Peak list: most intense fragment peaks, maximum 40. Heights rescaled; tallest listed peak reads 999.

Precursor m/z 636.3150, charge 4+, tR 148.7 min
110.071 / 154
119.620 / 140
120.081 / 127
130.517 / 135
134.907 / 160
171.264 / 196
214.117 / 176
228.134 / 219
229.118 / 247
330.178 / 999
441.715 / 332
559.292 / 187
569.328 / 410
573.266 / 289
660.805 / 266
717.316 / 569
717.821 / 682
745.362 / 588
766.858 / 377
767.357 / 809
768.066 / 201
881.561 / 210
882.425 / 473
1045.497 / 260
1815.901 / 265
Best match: LDINLLDNVVNC(cm)LYHGEGAQQR - 90%
Modified residues: carboxymethylation on C12 | Formula: C108H172N32O37S | Monoisotopic mass: 2541.2282 Da | Bond coverage: 8 of 21 | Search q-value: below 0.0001 | Measured neutral mass: 2541.231 Da | Order not shown by the fragments: L1-D2, I3-L5, L6-V9, N11-L13, G16-E17, G18-R22
Fragment annotation:
110.071 / 154 = imm H
119.620 / 140 = ?
120.081 / 127 = ?
130.517 / 135 = ?
134.907 / 160 = ?
171.264 / 196 = ?
214.117 / 176 = ?
228.134 / 219 = int(IN)
229.118 / 247 = b2
330.178 / 999 = ?
441.715 / 332 = y8^2
559.292 / 187 = y5
569.328 / 410 = b5
573.266 / 289 = ?
660.805 / 266 = ?
717.316 / 569 = y12^2
717.821 / 682 = y12^2+i
745.362 / 588 = y7
766.858 / 377 = y13^2
767.357 / 809 = ?
768.066 / 201 = ?
881.561 / 210 = ?
882.425 / 473 = y8
1045.497 / 260 = y9
1815.901 / 265 = ?

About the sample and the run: This sample is of Homo sapiens origin. Sample details: material: immortalized podocytes, streptavidin pulldown. The peptides result from digestion with trypsin. The mass spectrometer was Orbitrap Fusion.